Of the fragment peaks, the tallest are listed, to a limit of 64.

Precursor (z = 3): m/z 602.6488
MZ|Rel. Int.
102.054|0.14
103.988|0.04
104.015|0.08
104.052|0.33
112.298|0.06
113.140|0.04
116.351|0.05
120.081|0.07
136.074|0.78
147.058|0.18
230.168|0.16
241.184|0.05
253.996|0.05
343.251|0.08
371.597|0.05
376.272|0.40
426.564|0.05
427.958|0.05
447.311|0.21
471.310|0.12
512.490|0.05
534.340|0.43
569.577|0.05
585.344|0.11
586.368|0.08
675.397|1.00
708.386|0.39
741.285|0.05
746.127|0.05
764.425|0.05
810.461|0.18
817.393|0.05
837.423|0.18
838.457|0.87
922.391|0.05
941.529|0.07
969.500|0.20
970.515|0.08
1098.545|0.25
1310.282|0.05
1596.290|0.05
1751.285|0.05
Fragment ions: 675.40: b5, 838.46: b6, 136.07: imm Y, 534.34: y3, 376.27: y1, 708.39: y4, 104.05: imm M, 1098.55: b8, 447.31: y2, 969.50: b7, 837.42: y5, 810.46: a6, 230.17: cleaved tag, 102.05: imm E, 471.31: b3, 343.25: b1, 120.08: imm F
Candidates, best first:
1. (+229.16)-IGAFGYMEC(+71.04)SAK(+229.16) (prob. 0.99)
Chemical formula: C75[13C]8H130N16[15N]2O22S2
Error: -0.7 ppm
Bonds covered: 9 of 11
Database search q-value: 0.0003
Protein's organism: Mus musculus
Observed mass: 1804.925 Da
Order not shown by the fragments: G2-A3, F4-G5

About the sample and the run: The sample derives from Mus musculus. Sample conditions: material: brain myelin; mixed conditions: wild type and FA2H knockout at 6, 13 and 17 months. Proteins were proteolysed with trypsin. The measurements were made on LTQ Orbitrap Velos. Multiply charged fragments may be listed at their singly charged m/z, since the data were charge-deconvoluted.